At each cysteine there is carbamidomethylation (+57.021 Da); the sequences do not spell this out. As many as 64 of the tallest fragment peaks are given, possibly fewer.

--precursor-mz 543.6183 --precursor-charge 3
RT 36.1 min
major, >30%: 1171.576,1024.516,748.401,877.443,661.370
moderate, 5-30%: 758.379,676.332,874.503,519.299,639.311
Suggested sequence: ISEKFFESFPELR
Confidence: 99%
Modifications: none
Share of listed intensity explained: 80%
From protein: Probable disease resistance protein At5g45510 (At5g45510, Q8VZC7)
Position in protein: 692-704
Observed mass: 1627.833 Da
Peak labels: y5 661.370, y6 748.401, y12++ 758.379, y7 877.443, y8 1024.516, y9 1171.576

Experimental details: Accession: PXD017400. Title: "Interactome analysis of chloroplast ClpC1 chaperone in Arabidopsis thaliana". Sample species: Arabidopsis thaliana. enzyme=trypsin. Instrument for these spectra: Q Exactive.